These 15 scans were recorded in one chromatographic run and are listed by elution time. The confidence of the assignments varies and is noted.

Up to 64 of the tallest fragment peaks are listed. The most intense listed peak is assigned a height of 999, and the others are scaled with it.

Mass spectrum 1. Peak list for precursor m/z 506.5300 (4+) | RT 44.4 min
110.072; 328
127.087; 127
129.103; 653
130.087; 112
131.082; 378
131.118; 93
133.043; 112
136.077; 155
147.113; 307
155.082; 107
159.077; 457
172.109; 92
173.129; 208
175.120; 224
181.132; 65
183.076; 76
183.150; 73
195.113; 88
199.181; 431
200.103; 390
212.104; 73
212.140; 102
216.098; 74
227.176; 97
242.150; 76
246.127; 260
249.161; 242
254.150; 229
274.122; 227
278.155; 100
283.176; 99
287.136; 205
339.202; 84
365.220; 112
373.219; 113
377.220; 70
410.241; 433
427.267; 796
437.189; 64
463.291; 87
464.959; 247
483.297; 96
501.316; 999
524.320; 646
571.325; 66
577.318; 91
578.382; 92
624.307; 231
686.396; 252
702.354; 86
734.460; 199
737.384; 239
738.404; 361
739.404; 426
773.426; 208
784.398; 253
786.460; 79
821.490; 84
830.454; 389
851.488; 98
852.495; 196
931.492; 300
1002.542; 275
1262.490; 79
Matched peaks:
501.316 → y4
427.267 → b4
129.103 → y1-18
524.320 → b5
410.241 → b4-17
830.454 → y8
147.113 → y1
931.492 → y9
1002.542 → y10
686.396 → y6
254.150 → b5-17(2+)
773.426 → y7
734.460 → b7
130.087 → y1-17
821.490 → b8
Interpretation: KVAQPPLSAQ(+0.98)ATGSGQPTRK (good, 95%)

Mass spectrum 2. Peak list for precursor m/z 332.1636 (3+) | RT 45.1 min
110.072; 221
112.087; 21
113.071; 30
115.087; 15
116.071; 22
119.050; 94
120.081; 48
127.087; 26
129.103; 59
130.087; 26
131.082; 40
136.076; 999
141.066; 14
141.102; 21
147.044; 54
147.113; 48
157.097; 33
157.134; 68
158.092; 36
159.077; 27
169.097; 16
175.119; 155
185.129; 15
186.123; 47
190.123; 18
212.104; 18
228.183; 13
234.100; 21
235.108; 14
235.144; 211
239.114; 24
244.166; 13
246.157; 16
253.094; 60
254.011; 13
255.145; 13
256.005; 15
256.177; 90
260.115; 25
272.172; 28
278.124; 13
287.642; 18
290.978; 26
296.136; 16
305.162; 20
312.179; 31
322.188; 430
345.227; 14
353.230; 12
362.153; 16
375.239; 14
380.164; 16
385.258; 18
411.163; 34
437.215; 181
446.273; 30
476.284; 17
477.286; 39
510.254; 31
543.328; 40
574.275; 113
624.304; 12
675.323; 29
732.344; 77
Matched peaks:
136.076 → Y immonium
322.188 → y2
110.072 → H immonium
235.144 → a2
437.215 → y3
175.119 → y1
574.275 → y4
732.344 → y6
253.094 → internal HD
129.103 → internal VG-28
120.081 → F immonium
131.082 → internal GT-28
158.092 → y1-17
411.163 → internal GTHD
157.097 → internal VG
675.323 → y5
159.077 → internal GT
239.114 → internal TH
112.087 → R-17 immonium
305.162 → y2-17
287.642 → y4(2+)
296.136 → internal GTH
141.066 → internal GT-18
278.124 → internal GTH-18
Interpretation: YVGTHDFR (firm, 99%)

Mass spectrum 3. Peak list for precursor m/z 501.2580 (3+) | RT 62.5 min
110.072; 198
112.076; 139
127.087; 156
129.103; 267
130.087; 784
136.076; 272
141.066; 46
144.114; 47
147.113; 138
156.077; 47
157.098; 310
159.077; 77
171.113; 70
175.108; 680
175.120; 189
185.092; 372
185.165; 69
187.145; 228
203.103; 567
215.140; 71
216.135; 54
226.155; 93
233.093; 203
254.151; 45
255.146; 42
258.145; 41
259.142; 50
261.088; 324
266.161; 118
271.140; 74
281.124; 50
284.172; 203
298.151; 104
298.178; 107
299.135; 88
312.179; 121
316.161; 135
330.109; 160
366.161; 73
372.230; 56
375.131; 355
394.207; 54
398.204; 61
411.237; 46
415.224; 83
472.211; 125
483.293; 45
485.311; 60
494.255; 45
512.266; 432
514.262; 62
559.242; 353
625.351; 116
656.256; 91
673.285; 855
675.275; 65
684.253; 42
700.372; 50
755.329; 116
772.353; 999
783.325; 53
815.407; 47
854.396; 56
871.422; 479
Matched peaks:
772.353 → y6
673.285 → y5
871.422 → y7
559.242 → y4
110.072 → H immonium
175.120 → y1
472.211 → y3
312.179 → y2
755.329 → y6-17
656.256 → y5-17
398.204 → b4-18
854.396 → y7-17
258.145 → internal LGS
Interpretation: (+43.01)-TTLGSKVVNSC(+57.02)HR (tentative, 55%) / TTLGSK(+43.01)VVNSC(+57.02)HR (tentative, 40%)
These differ only in where the modification sits.

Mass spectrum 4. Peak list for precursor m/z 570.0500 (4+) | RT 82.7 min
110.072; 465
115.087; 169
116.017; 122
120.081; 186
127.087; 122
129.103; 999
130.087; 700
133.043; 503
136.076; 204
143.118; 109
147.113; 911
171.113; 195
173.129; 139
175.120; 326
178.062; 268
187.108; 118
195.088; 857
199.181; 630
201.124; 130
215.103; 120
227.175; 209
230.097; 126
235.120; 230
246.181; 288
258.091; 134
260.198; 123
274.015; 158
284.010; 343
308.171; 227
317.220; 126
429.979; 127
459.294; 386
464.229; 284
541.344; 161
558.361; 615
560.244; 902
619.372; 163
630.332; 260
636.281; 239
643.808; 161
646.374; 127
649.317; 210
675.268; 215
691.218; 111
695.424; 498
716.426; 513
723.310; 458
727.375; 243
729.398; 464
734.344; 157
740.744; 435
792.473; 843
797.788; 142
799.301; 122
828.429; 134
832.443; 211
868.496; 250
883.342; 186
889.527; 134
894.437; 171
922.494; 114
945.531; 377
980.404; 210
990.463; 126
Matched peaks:
129.103 → y1-18
147.113 → y1
560.244 → b6
792.473 → y8
130.087 → y1-17
558.361 → y6
695.424 → y7
110.072 → H immonium
459.294 → y5
308.171 → internal HVA
675.268 → b7
643.808 → b12(2+)
734.344 → b14-17(2+)
889.527 → y9
317.220 → y3
260.198 → y2
Interpretation: RGGSSDDRQIVDTPPHVAAGLK picked at isotope +1 (good, 90%)

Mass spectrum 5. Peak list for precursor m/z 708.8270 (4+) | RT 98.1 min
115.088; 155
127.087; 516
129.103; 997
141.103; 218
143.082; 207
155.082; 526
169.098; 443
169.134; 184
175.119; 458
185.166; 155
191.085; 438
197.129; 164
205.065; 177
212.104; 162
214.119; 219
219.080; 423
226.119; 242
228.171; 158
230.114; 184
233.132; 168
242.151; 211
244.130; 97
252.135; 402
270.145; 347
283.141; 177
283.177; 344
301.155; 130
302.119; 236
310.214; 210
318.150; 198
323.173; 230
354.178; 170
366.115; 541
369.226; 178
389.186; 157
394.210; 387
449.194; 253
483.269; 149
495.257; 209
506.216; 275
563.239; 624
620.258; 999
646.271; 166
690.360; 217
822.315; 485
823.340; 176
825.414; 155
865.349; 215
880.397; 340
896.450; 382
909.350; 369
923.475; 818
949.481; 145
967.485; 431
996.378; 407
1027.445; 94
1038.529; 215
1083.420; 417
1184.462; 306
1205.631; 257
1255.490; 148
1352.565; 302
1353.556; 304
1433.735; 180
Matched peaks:
620.258 → y7
563.239 → y6
155.082 → b2
127.087 → a2
822.315 → y9
175.119 → y1
169.098 → internal PA
967.485 → b12
1083.420 → y12
996.378 → y11
252.135 → b3
394.210 → b5
896.450 → b11
909.350 → y10
270.145 → internal PAT
1184.462 → y13
1352.565 → y15
506.216 → y5
449.194 → y4
226.119 → internal GAP
302.119 → y7-17(2+)
323.173 → b4
214.119 → internal AAA
141.103 → internal PA-28
1038.529 → b13
495.257 → b6
143.082 → internal AA
230.114 → internal SAA
212.104 → internal SAA-18
825.414 → b10
115.088 → internal AA-28
1255.490 → y14
949.481 → b12-18
244.130 → internal AAT
Interpretation: GPPAATATSAAAAAAATGAPATSSSDSGGGGGC(+57.02)R (firm, 99%)

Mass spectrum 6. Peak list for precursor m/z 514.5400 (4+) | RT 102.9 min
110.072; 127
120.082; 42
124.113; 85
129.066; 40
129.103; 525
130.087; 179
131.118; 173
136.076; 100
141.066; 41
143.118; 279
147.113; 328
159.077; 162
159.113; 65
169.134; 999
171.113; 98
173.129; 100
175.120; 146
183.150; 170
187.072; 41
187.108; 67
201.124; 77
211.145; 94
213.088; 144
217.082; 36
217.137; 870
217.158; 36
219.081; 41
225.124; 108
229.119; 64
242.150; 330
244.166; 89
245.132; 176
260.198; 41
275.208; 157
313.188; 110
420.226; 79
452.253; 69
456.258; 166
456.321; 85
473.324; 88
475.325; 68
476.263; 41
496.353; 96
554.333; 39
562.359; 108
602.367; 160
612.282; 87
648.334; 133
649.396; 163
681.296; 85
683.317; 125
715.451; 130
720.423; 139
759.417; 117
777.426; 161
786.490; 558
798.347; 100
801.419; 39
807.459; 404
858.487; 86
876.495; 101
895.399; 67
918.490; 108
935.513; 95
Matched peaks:
217.137 → y6(3+)
129.103 → y1-18
807.459 → y8
147.113 → y1
130.087 → y1-17
245.132 → b2
649.396 → y6
275.208 → y2
720.423 → y7
110.072 → H immonium
562.359 → y5
918.490 → y9-17
935.513 → y9
475.325 → y4
159.113 → y4(3+)
476.263 → internal PIQH
Interpretation: IMPIQHTLSVQSASSTVKK (firm, 99%)

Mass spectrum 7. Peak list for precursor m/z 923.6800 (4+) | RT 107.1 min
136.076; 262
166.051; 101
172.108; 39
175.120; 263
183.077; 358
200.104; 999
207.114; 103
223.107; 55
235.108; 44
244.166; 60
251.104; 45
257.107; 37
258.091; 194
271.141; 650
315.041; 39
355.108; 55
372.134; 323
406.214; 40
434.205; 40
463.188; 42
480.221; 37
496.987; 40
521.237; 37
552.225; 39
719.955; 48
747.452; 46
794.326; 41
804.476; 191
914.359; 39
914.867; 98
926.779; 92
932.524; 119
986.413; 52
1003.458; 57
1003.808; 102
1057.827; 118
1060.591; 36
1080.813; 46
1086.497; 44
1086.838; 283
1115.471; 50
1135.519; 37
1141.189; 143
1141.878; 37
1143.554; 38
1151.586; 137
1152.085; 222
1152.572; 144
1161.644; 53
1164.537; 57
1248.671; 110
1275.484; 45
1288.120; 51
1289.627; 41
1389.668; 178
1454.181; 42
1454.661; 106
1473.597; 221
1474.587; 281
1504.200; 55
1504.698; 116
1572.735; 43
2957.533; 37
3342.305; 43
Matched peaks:
200.104 → b2
271.141 → b3
183.077 → b2-17
1086.838 → y30(3+) isotope
136.076 → Y immonium
1152.085 → y21(2+) isotope
804.476 → y7
1151.586 → y21(2+)
932.524 → y8
1504.698 → y28(2+) isotope
1248.671 → y11
207.114 → internal AY-28
244.166 → y2
1164.537 → y32(3+)
1504.200 → y28(2+)
223.107 → internal YS-28
1161.644 → y10
1288.120 → y24(2+)
747.452 → y6
251.104 → internal YS
235.108 → internal AY
1086.497 → y30(3+)
434.205 → b4
172.108 → a2
521.237 → b5
1060.591 → y9
Interpretation: AQAYSYTESDSGEPDHTTVTNSTSTQQGSLFRPK picked at isotope +1 (good, 90%)

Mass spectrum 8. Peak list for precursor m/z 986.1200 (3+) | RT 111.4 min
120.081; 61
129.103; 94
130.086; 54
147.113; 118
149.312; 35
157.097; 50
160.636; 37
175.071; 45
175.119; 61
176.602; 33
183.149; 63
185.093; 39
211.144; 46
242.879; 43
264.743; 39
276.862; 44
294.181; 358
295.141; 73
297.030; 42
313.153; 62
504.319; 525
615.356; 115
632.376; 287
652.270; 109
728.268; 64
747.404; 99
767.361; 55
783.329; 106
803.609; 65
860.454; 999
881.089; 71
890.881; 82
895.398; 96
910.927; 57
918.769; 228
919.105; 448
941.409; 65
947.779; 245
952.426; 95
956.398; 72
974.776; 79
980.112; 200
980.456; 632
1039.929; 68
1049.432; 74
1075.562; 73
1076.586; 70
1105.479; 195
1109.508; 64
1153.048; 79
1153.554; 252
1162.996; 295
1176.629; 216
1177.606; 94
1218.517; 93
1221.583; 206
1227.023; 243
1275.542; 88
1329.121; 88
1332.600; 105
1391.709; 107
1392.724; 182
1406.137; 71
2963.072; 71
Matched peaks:
980.456 → precursor-17(3+)
504.319 → y4
919.105 → y25(3+) isotope
294.181 → y2
1162.996 → b22(2+)
632.376 → y5
947.779 → y26(3+)
1227.023 → b23(2+)
918.769 → y25(3+)
1176.629 → y10
1221.583 → y22(2+)
980.112 → precursor-18(3+)
1105.479 → b21(2+)
147.113 → y1
615.356 → y5-17
652.270 → b6
1391.709 → y12
783.329 → b15(2+)
747.404 → y6
952.426 → b9
129.103 → y1-18
1218.517 → b23-17(2+)
1329.121 → y24(2+)
1275.542 → b24(2+)
1153.048 → y21(2+)
295.141 → internal PSQ-18
1039.929 → b20-18(2+)
183.149 → internal PL-28
313.153 → internal PSQ
120.081 → F immonium
910.927 → y16(2+)
130.086 → y1-17
157.097 → internal SP-28
211.144 → internal PL
175.071 → a2
185.093 → internal SP
Interpretation: DSPSQHSGRPSPGC(+57.02)DSQTSQLDQPLFK (firm, 99%)

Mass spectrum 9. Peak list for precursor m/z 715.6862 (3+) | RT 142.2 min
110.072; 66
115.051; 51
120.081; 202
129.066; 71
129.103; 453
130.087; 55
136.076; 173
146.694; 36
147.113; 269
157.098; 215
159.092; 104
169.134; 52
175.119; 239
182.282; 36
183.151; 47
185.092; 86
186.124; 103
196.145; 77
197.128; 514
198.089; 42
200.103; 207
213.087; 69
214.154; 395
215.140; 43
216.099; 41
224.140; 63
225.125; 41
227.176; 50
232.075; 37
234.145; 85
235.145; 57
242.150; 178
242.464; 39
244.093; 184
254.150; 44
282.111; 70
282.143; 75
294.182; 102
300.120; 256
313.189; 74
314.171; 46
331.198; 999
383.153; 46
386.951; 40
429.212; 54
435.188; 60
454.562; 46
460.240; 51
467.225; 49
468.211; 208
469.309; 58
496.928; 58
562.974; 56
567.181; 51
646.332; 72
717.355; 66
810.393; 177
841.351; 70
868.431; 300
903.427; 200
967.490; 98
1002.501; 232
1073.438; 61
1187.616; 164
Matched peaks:
331.198 → y3
129.103 → y1-18
214.154 → a2
147.113 → y1
1002.501 → y9
157.098 → y3-18(2+)
468.211 → b4-17
903.427 → y8
244.093 → internal QD
242.150 → b2
1187.616 → y11
159.092 → W immonium
186.124 → internal GK
185.092 → internal PS
234.145 → y2
313.189 → y3-18
841.351 → b7-18
717.355 → y6
224.140 → b2-18
130.087 → y1-17
460.240 → y4
467.225 → b4-18
314.171 → y3-17
225.125 → b2-17
216.099 → internal QD-28
Interpretation: QLQDMQDVGKVDAAWEPSK (firm, 99%)

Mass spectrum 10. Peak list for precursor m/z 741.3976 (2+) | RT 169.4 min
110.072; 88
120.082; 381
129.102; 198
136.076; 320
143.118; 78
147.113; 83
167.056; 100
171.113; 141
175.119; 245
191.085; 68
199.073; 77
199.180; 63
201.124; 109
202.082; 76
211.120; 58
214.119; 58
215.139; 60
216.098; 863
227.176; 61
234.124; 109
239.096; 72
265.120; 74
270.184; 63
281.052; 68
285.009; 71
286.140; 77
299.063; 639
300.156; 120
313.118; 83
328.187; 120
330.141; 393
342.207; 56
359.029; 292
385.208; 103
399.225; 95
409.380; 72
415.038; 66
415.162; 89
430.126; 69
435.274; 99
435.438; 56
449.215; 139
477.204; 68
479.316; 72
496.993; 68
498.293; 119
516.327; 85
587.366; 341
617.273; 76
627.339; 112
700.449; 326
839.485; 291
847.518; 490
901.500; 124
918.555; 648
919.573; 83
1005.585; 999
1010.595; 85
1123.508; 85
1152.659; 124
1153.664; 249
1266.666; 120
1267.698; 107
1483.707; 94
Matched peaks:
1005.585 → y9
216.098 → b2
918.555 → y8
847.518 → y7
330.141 → b3
120.082 → F immonium
587.366 → y5
700.449 → y6
129.102 → y1-18
449.215 → a4
1152.659 → y10
516.327 → y4
147.113 → y1
313.118 → b3-17
199.073 → b2-17
617.273 → b6-18
477.204 → b4
214.119 → internal NV
Interpretation: TNNFSAFLANVRK (firm, 99%)

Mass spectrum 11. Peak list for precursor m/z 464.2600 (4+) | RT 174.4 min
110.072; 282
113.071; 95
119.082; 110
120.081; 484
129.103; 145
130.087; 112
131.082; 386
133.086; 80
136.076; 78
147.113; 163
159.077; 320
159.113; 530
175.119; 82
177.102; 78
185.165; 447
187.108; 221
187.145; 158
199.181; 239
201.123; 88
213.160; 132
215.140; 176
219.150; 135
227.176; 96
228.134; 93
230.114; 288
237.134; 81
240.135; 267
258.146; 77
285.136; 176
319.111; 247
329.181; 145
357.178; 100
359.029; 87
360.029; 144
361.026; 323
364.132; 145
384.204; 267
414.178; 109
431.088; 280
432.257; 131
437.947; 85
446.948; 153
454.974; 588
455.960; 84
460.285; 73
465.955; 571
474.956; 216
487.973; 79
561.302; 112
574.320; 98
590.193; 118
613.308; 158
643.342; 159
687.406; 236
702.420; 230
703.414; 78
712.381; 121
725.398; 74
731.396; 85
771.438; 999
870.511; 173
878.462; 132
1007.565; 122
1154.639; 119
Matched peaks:
771.438 → y6
120.081 → F immonium
131.082 → a2
159.077 → b2
110.072 → H immonium
240.135 → b3-18
384.204 → internal VFH
870.511 → y7
147.113 → y1
129.103 → y1-18
329.181 → y5-17(2+)
432.257 → y3
1007.565 → y8
1154.639 → y9
561.302 → y4
130.087 → y1-17
258.146 → b3
Interpretation: ASVITQ(+0.98)VFHVPLEERK (firm, 98%)

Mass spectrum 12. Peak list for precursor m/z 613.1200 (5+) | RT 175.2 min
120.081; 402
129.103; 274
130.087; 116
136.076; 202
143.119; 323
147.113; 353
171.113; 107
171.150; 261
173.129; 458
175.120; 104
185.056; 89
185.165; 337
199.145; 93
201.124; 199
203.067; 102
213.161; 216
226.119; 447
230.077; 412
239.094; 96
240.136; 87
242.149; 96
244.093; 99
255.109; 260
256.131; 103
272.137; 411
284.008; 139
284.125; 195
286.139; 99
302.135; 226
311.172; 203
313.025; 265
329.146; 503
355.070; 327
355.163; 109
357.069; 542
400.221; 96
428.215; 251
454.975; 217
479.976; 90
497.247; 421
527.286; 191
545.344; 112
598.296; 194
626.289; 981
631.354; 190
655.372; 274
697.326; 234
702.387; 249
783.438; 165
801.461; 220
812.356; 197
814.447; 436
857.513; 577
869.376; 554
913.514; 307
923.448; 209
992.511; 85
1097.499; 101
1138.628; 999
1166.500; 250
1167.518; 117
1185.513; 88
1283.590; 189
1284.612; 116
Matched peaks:
1138.628 → y10
626.289 → b5
869.376 → b8
329.146 → internal QEA
814.447 → y7
497.247 → b4
272.137 → b2
147.113 → y1
913.514 → y8
129.103 → y1-18
655.372 → y18(3+)
255.109 → b2-17
428.215 → internal VVDN
1166.500 → b11-18
697.326 → b6
302.135 → internal DSV
311.172 → internal NVP
812.356 → b7
284.125 → internal DSV-18
598.296 → a5
1283.590 → b12
130.087 → y1-17
545.344 → y4
355.163 → internal PQE
1097.499 → b10
286.139 → internal DGI
244.093 → internal ADG
Interpretation: DRPQEADGIDSVIVVDNVPQVGPDRLEK picked at isotope +1 (good, 90%)

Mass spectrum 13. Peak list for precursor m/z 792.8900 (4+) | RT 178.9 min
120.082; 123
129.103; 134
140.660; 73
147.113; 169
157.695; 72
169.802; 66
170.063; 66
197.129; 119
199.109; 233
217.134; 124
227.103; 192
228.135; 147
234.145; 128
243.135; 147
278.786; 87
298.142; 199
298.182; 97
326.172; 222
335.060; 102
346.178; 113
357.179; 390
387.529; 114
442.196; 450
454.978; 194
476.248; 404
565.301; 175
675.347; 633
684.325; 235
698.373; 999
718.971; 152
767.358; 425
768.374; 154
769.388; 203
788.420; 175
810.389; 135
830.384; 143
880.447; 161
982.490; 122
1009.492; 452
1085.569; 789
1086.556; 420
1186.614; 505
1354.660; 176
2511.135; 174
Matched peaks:
1085.569 → y11
675.347 → y7
1186.614 → y12
1009.492 → b10
442.196 → internal PTDQ
767.358 → b8
476.248 → y5
199.109 → internal TP
326.172 → b3
298.142 → internal EPA
227.103 → internal EP
1354.660 → b13
565.301 → b6
788.420 → y8
147.113 → y1
880.447 → b9
243.135 → internal LE
129.103 → y1-18
234.145 → y2
120.082 → F immonium
197.129 → b2
346.178 → internal PFT
298.182 → a3
Interpretation: PVEPAASDLEPFTPTDQSVTPEAIAQGGQSK picked at isotope +1 (fair, 70%) / PVEPAASDLEPFTPTDQ(+0.98)SVTPEAIAQGGQSK (speculative, 20%)
The 1 Da shift has two readings: isotope or deamidation.

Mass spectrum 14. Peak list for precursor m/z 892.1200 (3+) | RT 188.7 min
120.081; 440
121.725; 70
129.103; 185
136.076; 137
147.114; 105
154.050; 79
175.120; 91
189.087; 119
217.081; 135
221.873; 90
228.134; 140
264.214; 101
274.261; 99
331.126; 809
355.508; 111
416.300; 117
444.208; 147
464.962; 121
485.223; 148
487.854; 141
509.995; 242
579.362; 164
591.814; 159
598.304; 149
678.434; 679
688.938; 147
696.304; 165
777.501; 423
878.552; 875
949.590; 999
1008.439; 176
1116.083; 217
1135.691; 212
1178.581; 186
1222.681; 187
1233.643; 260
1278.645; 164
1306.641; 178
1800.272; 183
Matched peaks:
949.590 → y8
878.552 → y7
331.126 → b3
678.434 → y5
120.081 → F immonium
777.501 → y6
1116.083 → y20(2+)
1135.691 → y10
129.103 → y1-18
579.362 → y4
444.208 → b4
228.134 → internal NL
136.076 → Y immonium
217.081 → b2
189.087 → a2
416.300 → y3
147.114 → y1
Interpretation: SENLGQ(+0.98)GDKPDYFSSVATVVYLRK (good, 90%)

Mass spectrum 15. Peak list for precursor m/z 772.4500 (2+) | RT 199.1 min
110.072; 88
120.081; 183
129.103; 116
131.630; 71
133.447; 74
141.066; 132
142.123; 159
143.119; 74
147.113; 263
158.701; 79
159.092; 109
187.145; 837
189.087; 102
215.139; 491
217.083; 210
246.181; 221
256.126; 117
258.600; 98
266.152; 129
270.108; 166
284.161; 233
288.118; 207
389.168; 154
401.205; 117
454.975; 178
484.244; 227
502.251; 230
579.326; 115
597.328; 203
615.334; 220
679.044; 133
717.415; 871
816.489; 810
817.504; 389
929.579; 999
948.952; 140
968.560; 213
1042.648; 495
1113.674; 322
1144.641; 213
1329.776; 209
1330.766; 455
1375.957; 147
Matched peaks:
717.415 → y6
187.145 → a2
816.489 → y7
1042.648 → y9
215.139 → b2
147.113 → y1
284.161 → b3-18
502.251 → b5
484.244 → b5-18
246.181 → y2
615.334 → b6
217.083 → internal SE
1329.776 → y12
288.118 → internal SEA
597.328 → b6-18
270.108 → internal SEA-18
389.168 → internal TSEA
401.205 → internal SEAL
129.103 → y1-18
189.087 → internal TS
Interpretation: ITSEALLVTQ(+0.98)QLVK (tentative, 50%) / ITSEALLVTQQ(+0.98)LVK (tentative, 45%)
These differ only in where the modification sits.

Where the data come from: Sampled organism(s): Homo sapiens. Recorded for this sample: strain: HEK293T; material: cells; method: Q Exactive, data-dependent MS/MS. Enzyme used for proteolysis: trypsin. Fragment ions were generated by HCD.